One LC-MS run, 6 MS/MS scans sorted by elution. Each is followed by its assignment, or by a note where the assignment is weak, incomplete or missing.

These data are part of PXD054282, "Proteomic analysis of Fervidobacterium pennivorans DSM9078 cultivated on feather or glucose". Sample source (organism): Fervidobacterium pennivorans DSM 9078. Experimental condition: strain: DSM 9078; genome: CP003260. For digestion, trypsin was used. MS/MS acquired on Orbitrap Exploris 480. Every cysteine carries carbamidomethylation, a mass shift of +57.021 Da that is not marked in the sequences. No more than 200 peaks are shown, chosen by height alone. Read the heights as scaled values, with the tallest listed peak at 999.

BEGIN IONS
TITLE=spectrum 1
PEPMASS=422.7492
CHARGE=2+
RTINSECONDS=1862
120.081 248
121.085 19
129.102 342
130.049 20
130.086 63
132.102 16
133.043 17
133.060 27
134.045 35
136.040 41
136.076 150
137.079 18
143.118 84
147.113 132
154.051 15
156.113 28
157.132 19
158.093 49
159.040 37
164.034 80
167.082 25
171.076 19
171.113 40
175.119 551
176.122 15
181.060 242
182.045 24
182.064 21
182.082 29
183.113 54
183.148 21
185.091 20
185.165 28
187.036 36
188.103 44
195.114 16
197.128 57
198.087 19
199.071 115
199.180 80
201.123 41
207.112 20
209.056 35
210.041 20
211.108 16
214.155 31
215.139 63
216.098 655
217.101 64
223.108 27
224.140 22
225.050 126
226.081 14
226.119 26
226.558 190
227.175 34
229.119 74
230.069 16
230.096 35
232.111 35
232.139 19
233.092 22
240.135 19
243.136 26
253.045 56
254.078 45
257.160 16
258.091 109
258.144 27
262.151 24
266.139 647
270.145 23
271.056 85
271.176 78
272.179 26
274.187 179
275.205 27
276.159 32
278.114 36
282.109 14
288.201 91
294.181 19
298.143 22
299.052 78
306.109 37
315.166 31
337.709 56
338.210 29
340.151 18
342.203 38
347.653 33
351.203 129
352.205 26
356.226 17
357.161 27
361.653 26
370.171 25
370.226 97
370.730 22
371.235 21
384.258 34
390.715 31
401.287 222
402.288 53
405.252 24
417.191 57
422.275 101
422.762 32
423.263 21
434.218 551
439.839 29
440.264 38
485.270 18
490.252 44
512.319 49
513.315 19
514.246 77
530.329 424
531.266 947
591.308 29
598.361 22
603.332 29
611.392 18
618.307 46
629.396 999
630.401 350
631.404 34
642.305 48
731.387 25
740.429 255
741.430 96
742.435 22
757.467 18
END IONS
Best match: SQVEIIR
Confidence: probable, 90%
Other contenders: -
Bond coverage: 5 of 6 | Precursor neutral mass: 843.484 Da
Peak annotations: 158.09 is y1-NH3 | 175.12 is y1 | 176.12 is y1 M+1 | 188.10 is a2 | 198.09 is b2-H2O | 199.07 is b2-NH3 | 216.10 is b2 | 217.10 is b2 M+1 | 271.18 is y2-NH3 | 272.18 is y2-NH3 M+1 | 288.20 is y2 | 298.14 is b3-NH3 | 315.17 is b3 | 342.20 is internal VEI | 370.23 is y6-H2O++ | 370.73 is y6-H2O++ M+1 | 371.24 is y6-H2O++ M+2 | 384.26 is y3-NH3 | 401.29 is y3 | 402.29 is y3 M+1 | 512.32 is y4-H2O | 530.33 is y4 | 611.39 is y5-H2O | 629.40 is y5 | 630.40 is y5 M+1 | 631.40 is y5 M+2 | 740.43 is y6-NH3 | 741.43 is y6-NH3 M+1 | 742.44 is y6-NH3 M+2

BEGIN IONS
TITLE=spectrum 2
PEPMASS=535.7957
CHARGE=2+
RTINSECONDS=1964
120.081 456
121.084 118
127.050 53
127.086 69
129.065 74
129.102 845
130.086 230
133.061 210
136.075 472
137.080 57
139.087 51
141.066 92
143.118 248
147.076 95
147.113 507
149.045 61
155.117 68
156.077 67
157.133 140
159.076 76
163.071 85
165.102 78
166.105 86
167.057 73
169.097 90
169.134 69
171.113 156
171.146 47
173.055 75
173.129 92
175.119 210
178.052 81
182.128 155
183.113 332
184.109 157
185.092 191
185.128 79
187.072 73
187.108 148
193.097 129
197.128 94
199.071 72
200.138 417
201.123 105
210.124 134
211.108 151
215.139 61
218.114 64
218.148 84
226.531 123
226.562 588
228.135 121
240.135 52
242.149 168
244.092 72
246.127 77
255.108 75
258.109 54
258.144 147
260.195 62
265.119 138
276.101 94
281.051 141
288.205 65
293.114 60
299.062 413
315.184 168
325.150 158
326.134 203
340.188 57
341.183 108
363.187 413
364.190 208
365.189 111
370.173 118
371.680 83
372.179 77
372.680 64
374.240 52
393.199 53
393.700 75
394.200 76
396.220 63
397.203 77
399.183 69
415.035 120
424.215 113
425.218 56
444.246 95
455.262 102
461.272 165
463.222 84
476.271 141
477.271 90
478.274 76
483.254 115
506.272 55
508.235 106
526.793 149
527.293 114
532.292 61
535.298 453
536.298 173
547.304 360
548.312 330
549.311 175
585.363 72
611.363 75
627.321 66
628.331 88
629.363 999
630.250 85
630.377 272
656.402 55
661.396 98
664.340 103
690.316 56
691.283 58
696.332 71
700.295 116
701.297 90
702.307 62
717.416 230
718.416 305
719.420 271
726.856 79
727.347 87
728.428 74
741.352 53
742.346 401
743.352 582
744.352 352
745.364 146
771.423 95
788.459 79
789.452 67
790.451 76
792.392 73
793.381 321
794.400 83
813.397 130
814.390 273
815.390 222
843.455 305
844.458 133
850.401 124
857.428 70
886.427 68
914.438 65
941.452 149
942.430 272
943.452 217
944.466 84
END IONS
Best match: unassigned
Precursor neutral mass: 1069.577 Da
Several fragments fit a peptide of similar m/z: INRAGDDAAGLAISEK (3+), giving 147.11 is y1 | 228.14 is b2 | 363.19 is y3 | 476.27 is y4 | 627.32 is b6 | 717.42 is y7 | 742.35 is b7

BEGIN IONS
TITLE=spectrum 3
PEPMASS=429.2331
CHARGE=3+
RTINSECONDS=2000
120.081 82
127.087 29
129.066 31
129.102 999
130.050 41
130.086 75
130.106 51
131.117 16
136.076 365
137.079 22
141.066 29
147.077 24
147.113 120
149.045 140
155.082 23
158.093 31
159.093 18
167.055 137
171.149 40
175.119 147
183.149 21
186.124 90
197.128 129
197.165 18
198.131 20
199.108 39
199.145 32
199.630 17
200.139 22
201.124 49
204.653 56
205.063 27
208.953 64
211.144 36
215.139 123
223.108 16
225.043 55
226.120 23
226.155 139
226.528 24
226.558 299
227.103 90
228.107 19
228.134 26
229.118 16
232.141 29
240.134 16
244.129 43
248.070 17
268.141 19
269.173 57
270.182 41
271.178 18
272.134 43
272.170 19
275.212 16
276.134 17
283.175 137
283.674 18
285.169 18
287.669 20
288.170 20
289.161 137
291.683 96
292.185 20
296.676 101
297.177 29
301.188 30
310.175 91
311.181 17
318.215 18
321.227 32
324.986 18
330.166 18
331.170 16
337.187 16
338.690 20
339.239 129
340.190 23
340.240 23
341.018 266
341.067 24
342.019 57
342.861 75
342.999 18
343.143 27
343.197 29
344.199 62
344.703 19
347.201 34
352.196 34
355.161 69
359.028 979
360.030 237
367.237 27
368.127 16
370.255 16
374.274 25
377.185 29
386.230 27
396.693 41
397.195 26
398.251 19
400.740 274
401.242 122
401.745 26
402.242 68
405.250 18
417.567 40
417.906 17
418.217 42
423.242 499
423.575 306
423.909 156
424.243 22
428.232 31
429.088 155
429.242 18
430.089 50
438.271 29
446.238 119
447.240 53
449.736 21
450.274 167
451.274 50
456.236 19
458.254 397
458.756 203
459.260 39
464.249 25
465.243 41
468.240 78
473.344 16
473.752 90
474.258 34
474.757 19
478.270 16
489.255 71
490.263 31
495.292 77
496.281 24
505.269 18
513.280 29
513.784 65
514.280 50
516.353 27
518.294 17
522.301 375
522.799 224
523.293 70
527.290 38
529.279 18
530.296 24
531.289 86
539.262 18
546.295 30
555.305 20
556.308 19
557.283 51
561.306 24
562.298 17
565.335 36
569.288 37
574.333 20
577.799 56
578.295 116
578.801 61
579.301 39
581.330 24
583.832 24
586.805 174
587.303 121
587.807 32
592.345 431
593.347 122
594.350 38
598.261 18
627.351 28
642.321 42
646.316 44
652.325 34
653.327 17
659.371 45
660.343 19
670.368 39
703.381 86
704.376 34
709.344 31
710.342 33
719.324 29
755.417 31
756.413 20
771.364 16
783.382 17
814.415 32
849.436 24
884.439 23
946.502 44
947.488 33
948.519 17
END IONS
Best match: no peptide assigned
Precursor neutral mass: 1284.677 Da

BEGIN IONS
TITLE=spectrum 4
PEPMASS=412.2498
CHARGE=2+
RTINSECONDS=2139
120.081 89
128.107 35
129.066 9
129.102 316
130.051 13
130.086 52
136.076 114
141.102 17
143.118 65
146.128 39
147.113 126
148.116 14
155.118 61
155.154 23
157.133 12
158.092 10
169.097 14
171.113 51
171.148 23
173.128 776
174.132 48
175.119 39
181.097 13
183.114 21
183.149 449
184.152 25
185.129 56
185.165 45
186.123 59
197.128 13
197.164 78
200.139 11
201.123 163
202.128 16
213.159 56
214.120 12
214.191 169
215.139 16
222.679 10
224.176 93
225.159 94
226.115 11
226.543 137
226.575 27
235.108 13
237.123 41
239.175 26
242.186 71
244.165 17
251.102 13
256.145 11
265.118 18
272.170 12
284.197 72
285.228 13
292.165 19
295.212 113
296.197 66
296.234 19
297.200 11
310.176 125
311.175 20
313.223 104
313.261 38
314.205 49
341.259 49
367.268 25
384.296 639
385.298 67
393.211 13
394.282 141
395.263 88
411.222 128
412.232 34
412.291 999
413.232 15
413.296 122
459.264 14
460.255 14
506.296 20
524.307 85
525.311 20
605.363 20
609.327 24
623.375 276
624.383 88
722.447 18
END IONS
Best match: TVVLTYK
Confidence: probable, 85%
Other contenders: -
Bond coverage: 5 of 6 | Precursor neutral mass: 822.485 Da
Peak annotations: 129.10 is y1-H2O | 130.09 is y1-NH3 | 136.08 is imm(Y) | 147.11 is y1 | 148.12 is y1 M+1 | 173.13 is a2 | 174.13 is a2 M+1 | 183.11 is b2-H2O | 201.12 is b2 | 202.13 is b2 M+1 | 292.17 is y2-H2O | 296.20 is internal VLT-H2O | 297.20 is internal VLT-H2O M+1 | 310.18 is y2 | 311.18 is y2 M+1 | 314.21 is internal VLT | 393.21 is y3-H2O | 395.26 is b4-H2O | 506.30 is y4-H2O | 524.31 is y4 | 525.31 is y4 M+1 | 605.36 is y5-H2O | 623.38 is y5 | 624.38 is y5 M+1 | 722.45 is y6

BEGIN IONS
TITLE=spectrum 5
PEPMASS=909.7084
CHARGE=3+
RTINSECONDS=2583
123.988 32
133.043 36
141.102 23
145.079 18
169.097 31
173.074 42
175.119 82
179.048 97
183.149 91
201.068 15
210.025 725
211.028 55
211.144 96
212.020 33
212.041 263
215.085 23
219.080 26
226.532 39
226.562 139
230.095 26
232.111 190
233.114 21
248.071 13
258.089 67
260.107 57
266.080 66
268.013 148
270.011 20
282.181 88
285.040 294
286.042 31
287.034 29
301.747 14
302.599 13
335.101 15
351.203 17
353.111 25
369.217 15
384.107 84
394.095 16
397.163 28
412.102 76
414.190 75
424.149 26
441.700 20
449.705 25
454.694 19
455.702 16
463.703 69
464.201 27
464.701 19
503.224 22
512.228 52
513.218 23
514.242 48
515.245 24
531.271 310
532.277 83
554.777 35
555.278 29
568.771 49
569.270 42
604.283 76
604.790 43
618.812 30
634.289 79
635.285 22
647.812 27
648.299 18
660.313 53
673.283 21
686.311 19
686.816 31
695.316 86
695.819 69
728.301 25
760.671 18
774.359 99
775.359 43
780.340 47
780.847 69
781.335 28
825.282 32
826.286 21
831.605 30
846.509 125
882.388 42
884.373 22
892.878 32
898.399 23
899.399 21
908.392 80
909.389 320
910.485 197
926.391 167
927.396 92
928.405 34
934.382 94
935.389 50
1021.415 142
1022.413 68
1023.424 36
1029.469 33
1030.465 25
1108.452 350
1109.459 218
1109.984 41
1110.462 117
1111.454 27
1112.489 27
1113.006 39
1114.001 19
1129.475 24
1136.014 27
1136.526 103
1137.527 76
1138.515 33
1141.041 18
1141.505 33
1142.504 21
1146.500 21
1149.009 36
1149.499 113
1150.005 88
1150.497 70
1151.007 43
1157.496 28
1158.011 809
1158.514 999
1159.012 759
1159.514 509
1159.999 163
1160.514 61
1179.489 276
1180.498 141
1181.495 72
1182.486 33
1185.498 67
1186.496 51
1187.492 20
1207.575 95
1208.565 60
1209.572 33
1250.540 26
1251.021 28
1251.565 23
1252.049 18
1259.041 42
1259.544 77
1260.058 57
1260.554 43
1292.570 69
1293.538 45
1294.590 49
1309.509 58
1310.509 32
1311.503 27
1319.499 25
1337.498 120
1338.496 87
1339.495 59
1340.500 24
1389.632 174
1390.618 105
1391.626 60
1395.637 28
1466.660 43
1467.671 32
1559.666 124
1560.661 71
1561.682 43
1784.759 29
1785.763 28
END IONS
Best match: no confident match
Precursor neutral mass: 2726.103 Da

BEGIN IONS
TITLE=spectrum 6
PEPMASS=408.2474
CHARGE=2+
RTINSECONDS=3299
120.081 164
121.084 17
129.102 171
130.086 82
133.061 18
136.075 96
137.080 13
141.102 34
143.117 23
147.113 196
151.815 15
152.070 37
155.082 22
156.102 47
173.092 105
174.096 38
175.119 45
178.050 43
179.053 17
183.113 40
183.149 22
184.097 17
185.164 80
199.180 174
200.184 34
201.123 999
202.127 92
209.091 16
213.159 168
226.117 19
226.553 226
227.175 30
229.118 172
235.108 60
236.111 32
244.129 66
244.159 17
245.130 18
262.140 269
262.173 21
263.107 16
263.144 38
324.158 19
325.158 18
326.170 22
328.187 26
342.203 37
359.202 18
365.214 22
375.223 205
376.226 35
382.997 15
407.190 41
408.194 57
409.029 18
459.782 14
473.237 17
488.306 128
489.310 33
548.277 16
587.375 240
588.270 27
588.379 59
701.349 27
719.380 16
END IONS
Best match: DIVLIDK
Confidence: favoured, 75%
Other contenders: -
Precursor neutral mass: 814.480 Da
Peak annotations: 129.10 is y1-H2O | 130.09 is y1-NH3 | 147.11 is y1 | 185.16 is internal IV-CO | 199.18 is internal LI-CO | 200.18 is internal LI-CO M+1 | 201.12 is a2 | 202.13 is a2 M+1 | 213.16 is internal IV | 227.18 is internal LI | 229.12 is b2 | 244.13 is y2-H2O | 245.13 is y2-H2O M+1 | 262.14 is y2 | 263.14 is y2 M+1 | 328.19 is b3 | 342.20 is internal LID | 375.22 is y3 | 376.23 is y3 M+1 | 488.31 is y4 | 489.31 is y4 M+1 | 587.38 is y5 | 588.38 is y5 M+1